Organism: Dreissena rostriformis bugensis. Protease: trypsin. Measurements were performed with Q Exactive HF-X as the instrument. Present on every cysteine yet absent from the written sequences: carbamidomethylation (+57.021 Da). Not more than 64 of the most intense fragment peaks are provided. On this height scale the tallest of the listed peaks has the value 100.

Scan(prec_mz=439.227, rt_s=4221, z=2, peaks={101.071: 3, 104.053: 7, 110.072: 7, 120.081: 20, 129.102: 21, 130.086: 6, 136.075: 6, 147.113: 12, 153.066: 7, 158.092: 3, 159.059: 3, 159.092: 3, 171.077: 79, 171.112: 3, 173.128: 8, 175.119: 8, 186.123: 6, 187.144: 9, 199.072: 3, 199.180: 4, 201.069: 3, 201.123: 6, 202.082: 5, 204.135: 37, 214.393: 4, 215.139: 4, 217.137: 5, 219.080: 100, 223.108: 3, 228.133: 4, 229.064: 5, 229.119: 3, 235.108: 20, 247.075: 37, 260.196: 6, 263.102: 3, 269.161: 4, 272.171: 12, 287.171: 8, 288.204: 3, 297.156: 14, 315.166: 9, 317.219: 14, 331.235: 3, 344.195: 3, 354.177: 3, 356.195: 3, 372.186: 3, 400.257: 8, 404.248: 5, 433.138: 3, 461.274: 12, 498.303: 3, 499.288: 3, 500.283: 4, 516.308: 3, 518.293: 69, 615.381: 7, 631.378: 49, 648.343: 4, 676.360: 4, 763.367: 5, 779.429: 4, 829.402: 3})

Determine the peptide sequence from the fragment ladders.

The precursor is at m/z 439.227, its charge is 2+, and its neutral mass is 876.439 Da.

y series, reading in from the C-terminus, initial value water plus a proton (19.018):
y1 147.113: +128.095 = K
y2 204.135: +57.022 = G
y3 317.219: +113.084 = L/I
y4 404.248: +87.029 = S
y5 461.274: +57.026 = G
y6 518.293: +57.019 = G
y7 631.378: +113.085 = L/I
From the last y ion to the intact peptide (MH+): 246.07 = possibly D + M

Result: [246.07 Da]LGGSLGK, incomplete where a mass is shown. L stands for leucine or isoleucine, which have the same mass.

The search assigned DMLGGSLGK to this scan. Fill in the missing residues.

- DM: calculated 246.067, observed 246.07
The whole peptide comes to 876.438 Da, against 876.439 measured.

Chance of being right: 99%
Explained peaks: a2 (219.080), y6 (518.293), y7 (631.378), b2 (247.075), y2 (204.135), y1-H2O (129.102), y3 (317.219), y5 (461.274), y1 (147.113), int(LGGS) (315.166), int(SL-CO) (173.128), Imm-M (104.053), int(SL) (201.123), y1-NH3 (130.086), y2-H2O (186.123), b2-H2O (229.064), int(GGS) (202.082), y4 (404.248), int(LGG) (228.133), y6-H2O (500.283), int(LG) (171.112)